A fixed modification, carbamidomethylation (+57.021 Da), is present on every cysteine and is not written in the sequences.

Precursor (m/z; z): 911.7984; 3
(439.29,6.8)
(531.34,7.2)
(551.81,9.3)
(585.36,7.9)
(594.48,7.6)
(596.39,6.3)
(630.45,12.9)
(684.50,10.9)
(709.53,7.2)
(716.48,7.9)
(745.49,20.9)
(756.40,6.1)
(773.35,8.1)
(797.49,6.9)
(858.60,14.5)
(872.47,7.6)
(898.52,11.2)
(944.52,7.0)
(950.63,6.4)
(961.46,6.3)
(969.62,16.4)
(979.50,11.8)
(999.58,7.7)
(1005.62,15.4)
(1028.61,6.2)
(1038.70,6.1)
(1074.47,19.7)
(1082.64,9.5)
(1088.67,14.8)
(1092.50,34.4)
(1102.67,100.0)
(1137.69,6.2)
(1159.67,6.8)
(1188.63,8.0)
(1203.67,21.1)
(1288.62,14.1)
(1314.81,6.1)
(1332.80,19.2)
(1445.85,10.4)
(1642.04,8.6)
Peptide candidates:
  FGDPEAM(ox)NTLPVLETPFIDVLTAAR, almost certain
PTMs: oxidation on M7 | Chemical formula: C123H193N29O39S | Calculated monoisotopic mass: 2732.3731 Da | Precursor error: +0.1 ppm | Share of listed intensity explained: 65% | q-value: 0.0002 | Observed mass: 2732.373 Da
Peak assignments: 1102.67 = y10, 1092.50 = b10, 1203.67 = y11, 745.49 = y7, 1074.47 = b10-H2O, 1332.80 = y12, 1005.62 = y9, 858.60 = y8, 1288.62 = b12, 630.45 = y6, 979.50 = b9, 1445.85 = y13, 551.81 = y10^2, 1642.04 = y15, 773.35 = y14^2, 531.34 = y5, 961.46 = b9-H2O, 1314.81 = y12-H2O

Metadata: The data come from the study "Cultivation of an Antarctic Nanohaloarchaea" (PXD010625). Recorded for this sample: run type: fraction series; organism: Candidatus Nanohaloarchaeum antarcticus with Halorubrum lacusprofundi (enrichment co-culture); material: cells (whole cell protein extract); extract: SDS-PAGE gel slice, in-gel trypsin digest; fraction: gel slice 52-95 kDa. Protease for the digest: trypsin. The experiment used Orbitrap Fusion Lumos as its mass spectrometer. The fragment scans are low resolution (about ±0.5 m/z).